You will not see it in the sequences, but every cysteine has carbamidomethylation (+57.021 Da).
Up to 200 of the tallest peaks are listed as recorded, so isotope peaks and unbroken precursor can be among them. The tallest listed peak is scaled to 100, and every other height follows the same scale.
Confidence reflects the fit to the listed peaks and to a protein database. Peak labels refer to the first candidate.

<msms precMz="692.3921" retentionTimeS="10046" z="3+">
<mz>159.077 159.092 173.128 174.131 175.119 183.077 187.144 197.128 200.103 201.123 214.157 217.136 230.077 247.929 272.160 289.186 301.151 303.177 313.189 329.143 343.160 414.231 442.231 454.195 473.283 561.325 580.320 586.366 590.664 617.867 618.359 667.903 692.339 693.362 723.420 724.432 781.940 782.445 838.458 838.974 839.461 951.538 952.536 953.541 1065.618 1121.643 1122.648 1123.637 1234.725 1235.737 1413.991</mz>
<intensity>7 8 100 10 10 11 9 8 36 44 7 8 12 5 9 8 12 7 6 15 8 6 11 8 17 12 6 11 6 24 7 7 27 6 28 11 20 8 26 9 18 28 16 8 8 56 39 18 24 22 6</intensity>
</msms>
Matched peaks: {"175.119": "y1", "303.177": "y2", "473.283": "y4", "586.366": "y5", "723.420": "y6", "838.458": "y7", "951.538": "y8", "1121.643": "y10", "561.325": "y10 2+", "1234.725": "y11", "617.867": "y11 2+", "781.940": "y15 2+", "201.123": "b2", "272.160": "b3", "173.128": "a2", "200.103": "int. AQ", "230.077": "int. GGD", "313.189": "int. IAQ", "329.143": "int. GGDV", "343.160": "int. LGGD", "174.131": "a2 isotope", "782.445": "y15 2+ isotope", "839.461": "y7 isotope", "952.536": "y8 isotope", "953.541": "y8 2nd isotope", "1122.648": "y10 isotope", "1235.737": "y11 isotope"}
Proposed sequence: SIAQLGGDVIGLLDHLGLQR, 0.99
PTMs: none; Precursor mass error: +0.5 ppm; Matched intensity: 74%; From protein: 3-oxoadipate enol-lactonase (catD2, Q1LE88); Location: 69-88; Organism: Cupriavidus metallidurans; Precursor neutral mass: 2074.154 Da

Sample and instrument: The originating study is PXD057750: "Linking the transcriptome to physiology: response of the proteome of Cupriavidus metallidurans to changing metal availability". Taxonomy: Cupriavidus metallidurans CH34. The protease used was trypsin. The fragmentation method was HCD, and the measurements were made on Orbitrap Exploris 480.